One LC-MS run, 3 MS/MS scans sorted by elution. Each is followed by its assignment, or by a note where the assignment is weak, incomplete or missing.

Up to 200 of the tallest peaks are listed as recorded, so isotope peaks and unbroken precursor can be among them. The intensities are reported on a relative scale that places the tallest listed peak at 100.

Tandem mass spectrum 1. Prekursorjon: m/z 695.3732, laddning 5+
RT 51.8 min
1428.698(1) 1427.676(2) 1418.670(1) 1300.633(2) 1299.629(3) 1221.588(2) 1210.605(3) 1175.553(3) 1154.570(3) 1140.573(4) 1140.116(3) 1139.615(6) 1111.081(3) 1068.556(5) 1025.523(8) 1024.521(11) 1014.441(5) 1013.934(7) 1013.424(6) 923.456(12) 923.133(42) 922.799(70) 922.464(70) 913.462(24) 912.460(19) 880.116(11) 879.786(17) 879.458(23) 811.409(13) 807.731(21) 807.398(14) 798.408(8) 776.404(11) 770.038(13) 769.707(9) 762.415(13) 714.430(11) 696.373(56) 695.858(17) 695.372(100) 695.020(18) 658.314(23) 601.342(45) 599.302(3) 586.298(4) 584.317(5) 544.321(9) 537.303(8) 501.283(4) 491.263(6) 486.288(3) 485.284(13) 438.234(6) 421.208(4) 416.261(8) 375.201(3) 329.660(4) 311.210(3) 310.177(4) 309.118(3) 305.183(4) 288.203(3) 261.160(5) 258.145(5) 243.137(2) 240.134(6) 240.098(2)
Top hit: GKPVVEGSLEKKPPFEKPSIEQGVNNFVQYK
Probability correct: 90%
Chemical formula: C159H250N40O47
Peak identities:
310.177  y2
421.208  y3-NH3
438.234  y3
537.303  y4
584.317  y15^3
798.408  y6
912.460  y7
1068.556  y9
1111.081  y19^2
Probable co-eluting peptide: LFTAHNNM(+15.99)TNYATVWASK [z=3] - b2 261.160, y3 305.183, y4 491.263, y7 762.415, y10 1140.573

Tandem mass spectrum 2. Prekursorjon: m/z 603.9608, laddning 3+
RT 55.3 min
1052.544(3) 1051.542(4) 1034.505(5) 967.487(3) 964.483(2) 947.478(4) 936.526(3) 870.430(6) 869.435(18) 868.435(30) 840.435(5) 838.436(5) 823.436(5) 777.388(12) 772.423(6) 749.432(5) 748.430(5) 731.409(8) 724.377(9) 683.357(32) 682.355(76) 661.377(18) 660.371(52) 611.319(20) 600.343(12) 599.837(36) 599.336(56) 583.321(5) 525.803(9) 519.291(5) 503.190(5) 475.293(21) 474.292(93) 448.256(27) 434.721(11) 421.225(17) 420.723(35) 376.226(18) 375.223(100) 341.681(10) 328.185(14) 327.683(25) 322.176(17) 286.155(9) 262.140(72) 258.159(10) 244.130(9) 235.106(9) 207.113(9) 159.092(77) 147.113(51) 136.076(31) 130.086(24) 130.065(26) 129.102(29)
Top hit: unknown

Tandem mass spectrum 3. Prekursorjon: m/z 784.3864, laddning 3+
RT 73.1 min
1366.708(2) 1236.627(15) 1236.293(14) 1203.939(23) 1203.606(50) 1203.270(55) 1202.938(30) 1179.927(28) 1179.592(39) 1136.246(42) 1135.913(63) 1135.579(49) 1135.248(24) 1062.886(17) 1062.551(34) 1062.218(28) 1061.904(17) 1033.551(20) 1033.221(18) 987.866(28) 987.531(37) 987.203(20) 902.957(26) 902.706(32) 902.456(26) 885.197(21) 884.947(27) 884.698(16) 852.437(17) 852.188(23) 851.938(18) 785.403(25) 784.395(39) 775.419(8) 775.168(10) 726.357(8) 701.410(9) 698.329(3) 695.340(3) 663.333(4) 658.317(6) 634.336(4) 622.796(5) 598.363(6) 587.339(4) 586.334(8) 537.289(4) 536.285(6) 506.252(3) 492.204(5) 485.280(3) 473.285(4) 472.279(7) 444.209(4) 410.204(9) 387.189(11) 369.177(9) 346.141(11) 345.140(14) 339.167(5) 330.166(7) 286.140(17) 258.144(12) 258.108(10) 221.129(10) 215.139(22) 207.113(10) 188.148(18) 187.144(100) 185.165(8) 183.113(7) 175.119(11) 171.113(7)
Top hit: no peptide assigned

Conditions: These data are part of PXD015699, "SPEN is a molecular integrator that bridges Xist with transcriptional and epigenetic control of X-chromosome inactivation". The origin of the sample is Mus musculus. Recorded for this sample: material: nuclear extract; extract: GFP-trap immunoprecipitate. Cleaved with trypsin. MS instrument: Q Exactive HF-X | fragmentation: HCD.